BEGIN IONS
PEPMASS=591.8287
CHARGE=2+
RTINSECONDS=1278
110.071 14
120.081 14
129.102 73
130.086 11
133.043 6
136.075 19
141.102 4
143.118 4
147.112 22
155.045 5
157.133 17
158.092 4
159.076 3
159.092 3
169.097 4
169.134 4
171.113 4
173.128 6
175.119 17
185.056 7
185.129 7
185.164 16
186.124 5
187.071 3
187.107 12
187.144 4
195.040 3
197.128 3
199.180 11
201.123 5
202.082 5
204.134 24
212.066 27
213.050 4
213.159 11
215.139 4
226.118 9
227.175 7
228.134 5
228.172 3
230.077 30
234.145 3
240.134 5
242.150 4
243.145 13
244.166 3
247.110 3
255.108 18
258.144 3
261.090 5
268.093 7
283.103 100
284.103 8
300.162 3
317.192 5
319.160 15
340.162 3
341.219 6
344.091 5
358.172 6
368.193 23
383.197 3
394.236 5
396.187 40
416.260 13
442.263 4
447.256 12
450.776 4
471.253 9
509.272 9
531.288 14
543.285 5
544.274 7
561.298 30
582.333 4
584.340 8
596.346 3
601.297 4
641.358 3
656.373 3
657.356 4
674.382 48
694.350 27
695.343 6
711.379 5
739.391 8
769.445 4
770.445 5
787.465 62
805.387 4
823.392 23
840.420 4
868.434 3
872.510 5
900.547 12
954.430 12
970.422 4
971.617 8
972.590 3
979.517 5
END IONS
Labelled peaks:
147.112 → y1+ +K
204.134 → y2+ +G
319.160 → y3+ +D
447.256 → y4+ +K
561.298 → y5+ +N
674.382 → y6+ +I
787.465 → y7+ +L
394.236 → y7++
900.547 → y8+ +I
450.776 → y8++
155.045 → b2+ +GN[Ammonia-loss]
212.066 → b3+ +G
283.103 → b4+ +A
396.187 → b5+ +I
509.272 → b6+ +L
979.517 → b10+
129.102 → y1-H2O+
130.086 → y1-NH3+
186.124 → y2-H2O+
187.107 → y2-NH3+
543.285 → y5-H2O+
544.274 → y5-NH3+
656.373 → y6-H2O+
657.356 → y6-NH3+
770.445 → y7-NH3+
442.263 → y8-NH3++
195.040 → b3-NH3+
255.108 → a4+
368.193 → a5+
157.133 → internal AI-CO
185.129 → internal AI
199.180 → internal IL-CO
227.175 → internal IL
228.134 → internal IN
242.150 → internal GAI
243.145 → internal NK
341.219 → internal LIN
358.172 → internal NKD
471.253 → internal INKD
Suggested sequence: GN[Ammonia-loss]GAILINKDGK
ID confidence: 70%
Not ruled out: none close
Precursor neutral mass: 1181.643 Da

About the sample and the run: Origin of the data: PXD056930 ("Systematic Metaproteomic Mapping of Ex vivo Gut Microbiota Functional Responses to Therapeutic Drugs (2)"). Sample conditions: organism: human gut metagenome; material: feces (ex vivo cultured gut microbiota). The protease here was trypsin. How were the spectra acquired? On Orbitrap Exploris 480, using HCD.